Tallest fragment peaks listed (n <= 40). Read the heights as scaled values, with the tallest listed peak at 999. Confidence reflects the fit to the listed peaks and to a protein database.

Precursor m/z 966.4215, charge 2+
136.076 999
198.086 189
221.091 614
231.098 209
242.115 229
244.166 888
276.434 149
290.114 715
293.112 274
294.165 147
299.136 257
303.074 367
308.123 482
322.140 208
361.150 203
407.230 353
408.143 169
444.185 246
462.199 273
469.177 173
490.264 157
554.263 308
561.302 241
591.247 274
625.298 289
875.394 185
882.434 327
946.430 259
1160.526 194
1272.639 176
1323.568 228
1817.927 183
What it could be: {"YGSATEYDVASYAM[+15.9949]YPK": "confident, 99%"}
PTMs: oxidation on M14
Bond coverage: 9 of 16
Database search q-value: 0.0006
Protein match: Pyruvate carboxylase (KXV57_001557, A0A8H4IDC9)
Residues: 1011-1027
Fragment annotation: 136.076 imm(Y); 221.091 b2; 231.098 int(TE); 244.166 y2; 290.114 b3-H2O; 293.112 int(EY); 308.123 b3; 322.140 int(ASY); 361.150 b4-H2O; 407.230 y3; 462.199 b5-H2O; 469.177 int(SYAM[+15.9949]); 490.264 y4-CH4SO; 554.263 y4; 561.302 y5-CH4SO; 625.298 y5; 875.394 y7; 882.434 y8-CH4SO; 946.430 y8; 1160.526 y10

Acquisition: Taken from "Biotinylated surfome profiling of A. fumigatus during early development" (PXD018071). Sampled organism(s): Aspergillus fumigatus CEA10. Surface proteins of Aspergillus fumigatus were labelled with Sulfo-NHS-LC-Biotin at several developmental stages (dormant conidia, swollen conidia, germlings, hyphae). Biotinylated samples were compared with non-biotinylated controls, and PBS and SDS extracts were analysed separately. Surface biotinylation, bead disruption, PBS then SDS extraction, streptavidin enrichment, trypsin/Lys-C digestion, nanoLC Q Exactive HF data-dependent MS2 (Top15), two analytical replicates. Recorded for this sample: strain: CEA10; extract: SDS buffer extract. Cleavage enzyme: trypsin. Mass spectrometer used: Q Exactive HF.